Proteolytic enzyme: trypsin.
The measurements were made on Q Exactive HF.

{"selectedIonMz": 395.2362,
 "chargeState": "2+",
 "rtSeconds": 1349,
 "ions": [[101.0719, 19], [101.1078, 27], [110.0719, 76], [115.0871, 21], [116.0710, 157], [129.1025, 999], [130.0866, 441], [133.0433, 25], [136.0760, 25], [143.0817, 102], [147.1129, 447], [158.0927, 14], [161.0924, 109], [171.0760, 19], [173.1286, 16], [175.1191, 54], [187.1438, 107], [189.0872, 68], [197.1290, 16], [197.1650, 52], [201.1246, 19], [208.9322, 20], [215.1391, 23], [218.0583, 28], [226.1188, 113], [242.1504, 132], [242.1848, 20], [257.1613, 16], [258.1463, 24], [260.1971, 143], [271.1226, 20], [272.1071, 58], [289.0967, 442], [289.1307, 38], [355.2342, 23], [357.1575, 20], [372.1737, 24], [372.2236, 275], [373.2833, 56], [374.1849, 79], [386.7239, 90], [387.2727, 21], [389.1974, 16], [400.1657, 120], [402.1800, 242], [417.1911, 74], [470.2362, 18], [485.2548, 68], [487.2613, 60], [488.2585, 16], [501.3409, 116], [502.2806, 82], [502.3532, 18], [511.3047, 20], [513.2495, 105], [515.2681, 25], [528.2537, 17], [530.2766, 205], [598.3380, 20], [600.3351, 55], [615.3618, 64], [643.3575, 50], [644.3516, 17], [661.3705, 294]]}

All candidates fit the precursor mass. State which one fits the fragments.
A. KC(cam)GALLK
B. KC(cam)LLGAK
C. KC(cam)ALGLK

Answer A: KC(cam)GALLK.

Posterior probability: 99%
Fragment assignments:
129.1025 → y1-18
147.1129 → y1
289.0967 → int. C(cam)GA
130.0866 → y1-17
661.3705 → y6
402.1800 → int. C(cam)GAL
530.2766 → b5
260.1971 → y2
242.1504 → int. GAL
400.1657 → b4-17
501.3409 → y5
513.2495 → b5-17
386.7239 → precursor-17^2+
502.2806 → a5
417.1911 → b4
615.3618 → a6
272.1071 → b2-17
373.2833 → y3
643.3575 → b6
289.1307 → b2
101.1078 → a1
133.0433 → imm(C(cam))
355.2342 → int. GALL
271.1226 → b2-18
242.1848 → y2-18
644.3516 → y6-17
389.1974 → a4